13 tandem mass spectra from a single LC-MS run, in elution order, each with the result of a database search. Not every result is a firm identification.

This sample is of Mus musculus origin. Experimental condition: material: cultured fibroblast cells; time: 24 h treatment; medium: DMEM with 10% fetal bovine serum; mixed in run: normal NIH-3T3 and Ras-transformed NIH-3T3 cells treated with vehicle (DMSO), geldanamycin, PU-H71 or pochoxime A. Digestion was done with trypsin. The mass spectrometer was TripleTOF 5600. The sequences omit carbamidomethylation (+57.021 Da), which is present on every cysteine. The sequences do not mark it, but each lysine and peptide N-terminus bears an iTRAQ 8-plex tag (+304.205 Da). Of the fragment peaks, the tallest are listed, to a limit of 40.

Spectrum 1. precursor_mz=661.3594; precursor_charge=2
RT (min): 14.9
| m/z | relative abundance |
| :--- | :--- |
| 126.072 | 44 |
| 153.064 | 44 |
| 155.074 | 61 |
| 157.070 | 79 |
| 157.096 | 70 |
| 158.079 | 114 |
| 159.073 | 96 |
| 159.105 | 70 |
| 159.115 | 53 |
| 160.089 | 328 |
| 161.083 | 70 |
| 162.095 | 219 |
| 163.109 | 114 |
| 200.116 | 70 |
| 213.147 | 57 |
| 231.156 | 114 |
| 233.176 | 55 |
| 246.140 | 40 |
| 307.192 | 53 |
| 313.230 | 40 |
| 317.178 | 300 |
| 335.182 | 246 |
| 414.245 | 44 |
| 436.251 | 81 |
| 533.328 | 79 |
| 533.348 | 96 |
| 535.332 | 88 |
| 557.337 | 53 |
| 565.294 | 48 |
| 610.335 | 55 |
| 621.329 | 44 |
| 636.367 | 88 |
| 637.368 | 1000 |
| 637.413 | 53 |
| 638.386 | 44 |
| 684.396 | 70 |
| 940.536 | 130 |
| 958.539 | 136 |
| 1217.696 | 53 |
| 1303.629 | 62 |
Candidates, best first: no peptide assigned

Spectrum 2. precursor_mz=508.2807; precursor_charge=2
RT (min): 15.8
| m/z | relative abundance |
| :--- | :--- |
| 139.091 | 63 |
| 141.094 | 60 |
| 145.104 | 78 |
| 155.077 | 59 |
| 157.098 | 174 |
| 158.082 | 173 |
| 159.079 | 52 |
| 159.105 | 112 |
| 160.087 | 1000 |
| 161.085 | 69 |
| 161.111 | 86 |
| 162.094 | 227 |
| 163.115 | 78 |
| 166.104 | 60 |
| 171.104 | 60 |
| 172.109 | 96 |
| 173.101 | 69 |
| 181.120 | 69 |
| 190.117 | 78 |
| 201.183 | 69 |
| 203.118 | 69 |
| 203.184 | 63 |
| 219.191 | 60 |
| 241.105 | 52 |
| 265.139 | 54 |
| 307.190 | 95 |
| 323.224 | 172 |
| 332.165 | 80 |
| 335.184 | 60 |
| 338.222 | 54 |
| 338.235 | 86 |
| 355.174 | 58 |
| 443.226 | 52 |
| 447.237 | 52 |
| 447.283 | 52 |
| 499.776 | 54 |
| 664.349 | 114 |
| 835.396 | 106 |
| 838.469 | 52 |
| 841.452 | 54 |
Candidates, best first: no reliable match

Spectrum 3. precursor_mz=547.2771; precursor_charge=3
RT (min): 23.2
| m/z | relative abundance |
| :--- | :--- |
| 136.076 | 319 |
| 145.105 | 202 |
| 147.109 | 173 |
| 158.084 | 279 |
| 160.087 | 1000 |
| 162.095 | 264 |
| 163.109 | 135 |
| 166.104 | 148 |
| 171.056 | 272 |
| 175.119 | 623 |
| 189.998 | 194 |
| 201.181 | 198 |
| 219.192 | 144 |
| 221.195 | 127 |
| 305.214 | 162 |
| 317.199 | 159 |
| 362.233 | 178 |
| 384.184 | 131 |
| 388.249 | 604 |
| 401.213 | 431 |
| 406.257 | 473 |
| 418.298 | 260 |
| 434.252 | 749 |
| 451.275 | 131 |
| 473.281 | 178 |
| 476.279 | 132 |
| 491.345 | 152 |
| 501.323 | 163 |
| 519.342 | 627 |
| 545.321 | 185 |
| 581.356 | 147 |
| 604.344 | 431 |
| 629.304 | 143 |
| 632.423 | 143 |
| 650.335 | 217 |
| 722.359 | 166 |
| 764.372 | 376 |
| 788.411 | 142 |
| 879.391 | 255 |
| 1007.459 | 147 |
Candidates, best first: not identified

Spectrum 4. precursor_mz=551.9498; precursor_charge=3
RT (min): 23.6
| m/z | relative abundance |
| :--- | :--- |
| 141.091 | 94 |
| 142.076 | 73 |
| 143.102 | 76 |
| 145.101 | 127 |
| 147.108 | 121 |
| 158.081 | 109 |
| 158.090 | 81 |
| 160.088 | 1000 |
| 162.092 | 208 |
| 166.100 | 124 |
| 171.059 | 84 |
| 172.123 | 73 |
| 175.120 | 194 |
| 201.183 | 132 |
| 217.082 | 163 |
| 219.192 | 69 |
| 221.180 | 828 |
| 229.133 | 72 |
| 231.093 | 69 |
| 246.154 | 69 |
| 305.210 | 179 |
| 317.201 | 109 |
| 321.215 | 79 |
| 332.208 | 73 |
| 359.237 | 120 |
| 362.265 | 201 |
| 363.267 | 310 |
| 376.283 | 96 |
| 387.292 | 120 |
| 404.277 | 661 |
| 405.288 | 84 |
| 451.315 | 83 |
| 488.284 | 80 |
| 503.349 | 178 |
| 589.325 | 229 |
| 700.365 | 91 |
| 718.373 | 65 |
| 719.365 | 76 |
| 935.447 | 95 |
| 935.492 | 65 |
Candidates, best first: no reliable match

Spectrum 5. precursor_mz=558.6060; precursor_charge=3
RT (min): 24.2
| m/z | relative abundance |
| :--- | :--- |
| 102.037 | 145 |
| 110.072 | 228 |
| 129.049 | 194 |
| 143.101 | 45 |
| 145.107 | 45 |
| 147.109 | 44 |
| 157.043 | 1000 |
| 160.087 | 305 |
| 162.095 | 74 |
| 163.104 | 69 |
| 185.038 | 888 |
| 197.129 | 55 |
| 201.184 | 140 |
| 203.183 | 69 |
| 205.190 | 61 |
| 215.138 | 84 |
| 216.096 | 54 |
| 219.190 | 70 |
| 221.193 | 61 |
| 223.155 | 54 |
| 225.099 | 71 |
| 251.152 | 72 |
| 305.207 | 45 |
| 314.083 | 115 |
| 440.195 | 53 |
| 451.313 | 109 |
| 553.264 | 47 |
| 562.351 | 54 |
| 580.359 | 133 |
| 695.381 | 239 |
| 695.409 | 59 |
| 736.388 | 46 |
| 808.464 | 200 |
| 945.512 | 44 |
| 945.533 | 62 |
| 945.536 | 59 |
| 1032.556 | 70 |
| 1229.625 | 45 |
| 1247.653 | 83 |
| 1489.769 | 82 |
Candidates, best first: none found

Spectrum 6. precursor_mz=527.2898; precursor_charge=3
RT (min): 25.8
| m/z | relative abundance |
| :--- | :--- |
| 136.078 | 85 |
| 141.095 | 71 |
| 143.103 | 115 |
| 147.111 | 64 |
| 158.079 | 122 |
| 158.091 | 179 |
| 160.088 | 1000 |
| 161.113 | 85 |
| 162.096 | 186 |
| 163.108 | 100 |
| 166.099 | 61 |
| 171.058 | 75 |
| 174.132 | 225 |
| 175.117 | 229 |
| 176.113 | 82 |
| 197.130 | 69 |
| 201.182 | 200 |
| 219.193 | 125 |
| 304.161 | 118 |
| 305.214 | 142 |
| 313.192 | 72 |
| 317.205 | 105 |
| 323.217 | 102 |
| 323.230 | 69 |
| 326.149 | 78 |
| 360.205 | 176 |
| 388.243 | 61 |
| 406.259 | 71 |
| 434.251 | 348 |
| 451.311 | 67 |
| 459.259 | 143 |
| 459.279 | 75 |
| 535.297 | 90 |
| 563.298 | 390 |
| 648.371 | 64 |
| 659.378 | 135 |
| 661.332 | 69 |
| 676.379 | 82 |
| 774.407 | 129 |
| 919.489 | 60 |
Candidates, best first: no peptide assigned

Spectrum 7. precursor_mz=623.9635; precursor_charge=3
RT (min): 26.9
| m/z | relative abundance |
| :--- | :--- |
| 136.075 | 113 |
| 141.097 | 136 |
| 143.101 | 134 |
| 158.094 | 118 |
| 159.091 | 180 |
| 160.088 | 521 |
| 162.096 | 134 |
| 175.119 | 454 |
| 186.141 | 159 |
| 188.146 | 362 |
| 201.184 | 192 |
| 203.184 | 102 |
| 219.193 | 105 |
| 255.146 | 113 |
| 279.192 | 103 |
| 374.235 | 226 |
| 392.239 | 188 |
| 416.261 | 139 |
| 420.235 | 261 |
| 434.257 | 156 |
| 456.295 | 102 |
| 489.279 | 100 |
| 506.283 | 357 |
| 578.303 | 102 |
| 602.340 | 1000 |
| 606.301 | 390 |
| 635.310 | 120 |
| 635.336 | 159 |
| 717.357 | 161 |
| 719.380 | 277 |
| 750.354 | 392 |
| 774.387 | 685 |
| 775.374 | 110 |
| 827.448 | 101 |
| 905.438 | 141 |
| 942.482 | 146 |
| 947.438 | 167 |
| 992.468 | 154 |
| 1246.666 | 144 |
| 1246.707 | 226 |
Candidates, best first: unassigned

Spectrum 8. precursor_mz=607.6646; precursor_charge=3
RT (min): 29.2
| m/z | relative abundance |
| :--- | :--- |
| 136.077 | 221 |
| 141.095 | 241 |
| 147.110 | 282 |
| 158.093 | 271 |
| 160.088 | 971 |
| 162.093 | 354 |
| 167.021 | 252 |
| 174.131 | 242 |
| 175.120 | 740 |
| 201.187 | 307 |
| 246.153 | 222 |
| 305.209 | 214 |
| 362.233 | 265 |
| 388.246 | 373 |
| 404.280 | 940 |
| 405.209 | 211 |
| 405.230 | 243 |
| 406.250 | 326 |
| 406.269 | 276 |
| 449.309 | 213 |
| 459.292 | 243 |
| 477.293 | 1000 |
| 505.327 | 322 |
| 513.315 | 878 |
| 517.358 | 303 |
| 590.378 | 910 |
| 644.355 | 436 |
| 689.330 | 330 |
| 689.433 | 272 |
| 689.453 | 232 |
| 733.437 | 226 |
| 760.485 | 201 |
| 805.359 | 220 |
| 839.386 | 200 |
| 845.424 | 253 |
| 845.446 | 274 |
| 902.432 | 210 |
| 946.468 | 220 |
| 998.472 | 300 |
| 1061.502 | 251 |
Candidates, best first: no peptide assigned

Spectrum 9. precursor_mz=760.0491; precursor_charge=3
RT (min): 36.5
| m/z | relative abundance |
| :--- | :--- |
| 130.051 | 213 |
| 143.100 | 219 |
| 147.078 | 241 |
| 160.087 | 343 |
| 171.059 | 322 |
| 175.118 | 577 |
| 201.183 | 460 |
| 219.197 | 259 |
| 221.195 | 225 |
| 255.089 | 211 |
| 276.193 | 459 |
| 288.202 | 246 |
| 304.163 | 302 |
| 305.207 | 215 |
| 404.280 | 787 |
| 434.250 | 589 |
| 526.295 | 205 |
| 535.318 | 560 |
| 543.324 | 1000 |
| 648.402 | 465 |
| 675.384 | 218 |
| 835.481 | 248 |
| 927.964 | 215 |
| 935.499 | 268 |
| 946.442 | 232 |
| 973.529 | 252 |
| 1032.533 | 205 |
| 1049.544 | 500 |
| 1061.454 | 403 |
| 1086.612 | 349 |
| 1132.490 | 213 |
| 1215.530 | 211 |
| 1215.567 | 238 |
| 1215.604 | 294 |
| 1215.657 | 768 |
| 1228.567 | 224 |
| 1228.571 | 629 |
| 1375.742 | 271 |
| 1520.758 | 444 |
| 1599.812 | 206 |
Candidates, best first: not identified

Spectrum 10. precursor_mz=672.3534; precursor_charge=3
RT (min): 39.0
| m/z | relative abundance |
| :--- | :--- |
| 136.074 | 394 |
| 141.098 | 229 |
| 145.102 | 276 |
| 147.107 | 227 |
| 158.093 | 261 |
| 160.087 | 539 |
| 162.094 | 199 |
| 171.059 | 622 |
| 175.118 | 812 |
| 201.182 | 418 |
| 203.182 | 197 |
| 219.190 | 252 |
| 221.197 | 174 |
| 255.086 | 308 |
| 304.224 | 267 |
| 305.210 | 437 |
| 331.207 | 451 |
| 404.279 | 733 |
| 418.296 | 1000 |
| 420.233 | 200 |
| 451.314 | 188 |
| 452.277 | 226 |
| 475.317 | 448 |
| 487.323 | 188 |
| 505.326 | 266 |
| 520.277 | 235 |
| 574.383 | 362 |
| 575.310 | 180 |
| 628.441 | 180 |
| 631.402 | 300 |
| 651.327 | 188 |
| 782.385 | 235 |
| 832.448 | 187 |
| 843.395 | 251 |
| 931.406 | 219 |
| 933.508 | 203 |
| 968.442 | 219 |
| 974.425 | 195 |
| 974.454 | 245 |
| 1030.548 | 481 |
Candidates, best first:
- VAVGPNTVMSFYNGVR (prob. 50%)
- none of these (prob. 50%)
Annotation: {"136.074": "imm(Y)", "158.093": "y1-NH3+", "175.118": "y1+", "305.210": "cleaved tag", "331.207": "y3+", "404.279": "b1+", "475.317": "b2+", "574.383": "b3+", "631.402": "b4+"}

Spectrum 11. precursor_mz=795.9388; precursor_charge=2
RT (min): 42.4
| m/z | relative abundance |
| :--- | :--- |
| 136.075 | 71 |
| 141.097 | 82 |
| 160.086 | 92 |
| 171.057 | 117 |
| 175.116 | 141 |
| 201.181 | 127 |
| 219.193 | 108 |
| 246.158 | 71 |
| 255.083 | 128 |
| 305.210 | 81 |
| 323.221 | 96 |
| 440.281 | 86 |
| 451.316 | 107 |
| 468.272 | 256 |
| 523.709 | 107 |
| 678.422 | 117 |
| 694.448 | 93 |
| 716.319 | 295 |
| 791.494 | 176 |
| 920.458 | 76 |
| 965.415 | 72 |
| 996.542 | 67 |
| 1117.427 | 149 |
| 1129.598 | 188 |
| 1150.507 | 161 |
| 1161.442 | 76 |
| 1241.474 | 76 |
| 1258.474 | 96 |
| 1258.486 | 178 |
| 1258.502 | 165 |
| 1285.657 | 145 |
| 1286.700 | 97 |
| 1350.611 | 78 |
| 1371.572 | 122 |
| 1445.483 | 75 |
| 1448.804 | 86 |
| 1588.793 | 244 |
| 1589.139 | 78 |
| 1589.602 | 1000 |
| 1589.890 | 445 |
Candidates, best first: no reliable match

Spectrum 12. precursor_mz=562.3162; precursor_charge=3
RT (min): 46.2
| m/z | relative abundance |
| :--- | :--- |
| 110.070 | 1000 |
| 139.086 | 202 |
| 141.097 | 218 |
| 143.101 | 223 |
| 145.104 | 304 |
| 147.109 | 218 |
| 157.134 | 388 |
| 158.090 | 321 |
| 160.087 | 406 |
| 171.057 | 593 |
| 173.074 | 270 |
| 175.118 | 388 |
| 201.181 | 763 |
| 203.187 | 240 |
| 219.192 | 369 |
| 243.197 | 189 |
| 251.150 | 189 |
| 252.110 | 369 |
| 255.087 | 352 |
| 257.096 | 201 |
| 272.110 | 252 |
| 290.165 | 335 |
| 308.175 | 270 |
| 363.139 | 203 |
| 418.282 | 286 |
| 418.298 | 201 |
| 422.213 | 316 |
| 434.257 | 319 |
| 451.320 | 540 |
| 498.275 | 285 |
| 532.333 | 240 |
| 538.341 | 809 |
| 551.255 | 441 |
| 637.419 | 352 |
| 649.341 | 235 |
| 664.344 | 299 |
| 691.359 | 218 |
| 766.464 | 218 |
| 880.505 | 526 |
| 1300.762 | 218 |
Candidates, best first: unassigned

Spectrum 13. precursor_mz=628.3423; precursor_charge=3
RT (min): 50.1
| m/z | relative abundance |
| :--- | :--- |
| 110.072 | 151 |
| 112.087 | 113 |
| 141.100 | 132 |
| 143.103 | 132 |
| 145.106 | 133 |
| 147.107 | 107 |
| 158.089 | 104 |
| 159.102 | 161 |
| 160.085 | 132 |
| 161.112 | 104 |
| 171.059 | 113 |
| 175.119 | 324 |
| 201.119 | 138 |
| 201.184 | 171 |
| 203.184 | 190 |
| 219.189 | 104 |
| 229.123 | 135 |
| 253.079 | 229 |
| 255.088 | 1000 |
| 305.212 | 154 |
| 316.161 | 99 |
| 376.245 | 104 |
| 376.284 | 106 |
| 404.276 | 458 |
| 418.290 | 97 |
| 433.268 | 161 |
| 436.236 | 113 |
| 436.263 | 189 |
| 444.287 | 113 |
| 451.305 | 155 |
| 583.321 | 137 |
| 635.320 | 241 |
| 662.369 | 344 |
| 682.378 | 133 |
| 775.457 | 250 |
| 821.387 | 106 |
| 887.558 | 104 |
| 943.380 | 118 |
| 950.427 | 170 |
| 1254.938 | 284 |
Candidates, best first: not identified